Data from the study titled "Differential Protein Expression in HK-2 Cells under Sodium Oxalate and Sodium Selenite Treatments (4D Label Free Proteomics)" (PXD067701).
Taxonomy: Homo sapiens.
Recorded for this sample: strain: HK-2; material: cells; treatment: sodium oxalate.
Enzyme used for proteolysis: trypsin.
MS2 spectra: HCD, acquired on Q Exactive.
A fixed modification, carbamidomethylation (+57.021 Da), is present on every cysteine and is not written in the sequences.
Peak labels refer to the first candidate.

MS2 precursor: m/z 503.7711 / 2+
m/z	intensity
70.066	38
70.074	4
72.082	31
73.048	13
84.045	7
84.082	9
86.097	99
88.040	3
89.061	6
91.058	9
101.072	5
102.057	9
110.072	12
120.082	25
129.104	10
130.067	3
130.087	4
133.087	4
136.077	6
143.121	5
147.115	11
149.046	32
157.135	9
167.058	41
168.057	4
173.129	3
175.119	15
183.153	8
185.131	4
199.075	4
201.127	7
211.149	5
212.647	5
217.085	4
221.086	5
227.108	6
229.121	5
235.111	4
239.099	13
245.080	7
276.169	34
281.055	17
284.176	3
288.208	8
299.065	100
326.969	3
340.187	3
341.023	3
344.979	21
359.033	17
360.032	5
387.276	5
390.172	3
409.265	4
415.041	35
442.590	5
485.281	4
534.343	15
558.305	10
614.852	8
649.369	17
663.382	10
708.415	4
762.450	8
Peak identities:
mz,ion
175.119,y1 +R
288.208,y2 +L
387.276,y3 +V
534.343,y4 +F
649.369,y5 +D
762.450,y6 +L
245.080,b2 +ED
102.057,a1
217.085,a2
72.082,immonium V
84.045,immonium E-H2O
86.097,immonium L/I
88.040,immonium D
120.082,immonium F
Plausible peptides:
- EDLDFVLR	0.99
Modifications: none | Formula: C45H71N11O15 | Bonds covered: 6 of 7 | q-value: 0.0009 | Protein: Multidrug resistance-associated protein 1 (ABCC1, P33527) | Residues: 1304-1311 | Organism: Homo sapiens | Residues whose order the peaks leave open: E1-D2